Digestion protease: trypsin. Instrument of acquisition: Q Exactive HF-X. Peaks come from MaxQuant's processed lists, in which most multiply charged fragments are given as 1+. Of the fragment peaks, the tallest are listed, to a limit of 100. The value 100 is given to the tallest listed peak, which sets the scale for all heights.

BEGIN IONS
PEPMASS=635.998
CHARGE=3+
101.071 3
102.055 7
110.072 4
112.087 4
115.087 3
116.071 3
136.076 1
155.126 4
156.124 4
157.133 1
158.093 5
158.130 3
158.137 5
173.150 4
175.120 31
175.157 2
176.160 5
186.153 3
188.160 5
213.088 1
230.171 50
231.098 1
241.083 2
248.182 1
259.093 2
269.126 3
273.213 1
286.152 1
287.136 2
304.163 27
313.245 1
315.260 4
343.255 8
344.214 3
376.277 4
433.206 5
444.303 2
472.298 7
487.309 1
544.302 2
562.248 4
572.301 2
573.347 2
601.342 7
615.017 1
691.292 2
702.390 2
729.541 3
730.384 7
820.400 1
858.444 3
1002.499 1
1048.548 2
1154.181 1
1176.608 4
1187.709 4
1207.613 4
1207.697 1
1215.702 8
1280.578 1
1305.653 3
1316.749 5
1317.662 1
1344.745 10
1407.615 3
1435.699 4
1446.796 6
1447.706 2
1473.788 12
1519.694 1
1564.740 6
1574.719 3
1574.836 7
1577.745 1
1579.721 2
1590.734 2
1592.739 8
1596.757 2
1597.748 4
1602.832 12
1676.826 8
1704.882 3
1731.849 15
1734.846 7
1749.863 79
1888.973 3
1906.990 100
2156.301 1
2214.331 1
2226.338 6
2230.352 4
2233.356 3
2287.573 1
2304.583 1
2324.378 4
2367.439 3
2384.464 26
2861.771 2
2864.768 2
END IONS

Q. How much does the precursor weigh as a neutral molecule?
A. Multiplying (m/z − 1.00728) by 3 gives a neutral mass of 1904.972 Da.

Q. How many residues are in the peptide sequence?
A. It contains 11 residues.

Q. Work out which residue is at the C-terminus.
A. The residue is arginine (R).

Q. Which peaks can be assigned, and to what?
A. 175.120 is y1 +R, 304.163 is y2 +E, 433.206 is y3 +E, 562.248 is y4 +E, 691.292 is y5 +E, 1048.548 is y6 +K(tmt), 1176.608 is y7 +Q, 1305.653 is y8 +E, 343.255 is b1 +(tmt)-L, 472.298 is b2 +E, 601.342 is b3 +E, 730.384 is b4 +E, 858.444 is b5 +Q, 1215.702 is b6 +K(tmt), 1344.745 is b7 +E, 1473.788 is b8 +E, 1602.832 is b9 +E, 158.093 is y1-17, 286.152 is y2-18, 287.136 is y2-17, 315.260 is a1, 444.303 is a2, 573.347 is a3, 702.390 is a4, 1187.709 is a6, 1316.749 is a7, 1574.836 is a9, 101.071 is Q immonium, 102.055 is E immonium, 112.087 is R-17 immonium, 230.171 is whole tag

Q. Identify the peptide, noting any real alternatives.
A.
* (tmt)-LEEEQK(tmt)EEEER 0.99

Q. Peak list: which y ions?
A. y1, y2, y3, y4, y5, y6, y7 and y8.

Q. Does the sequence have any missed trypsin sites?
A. 1 missed: after K6.

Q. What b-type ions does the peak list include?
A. b1, b2, b3, b4, b5, b6, b7, b8 and b9.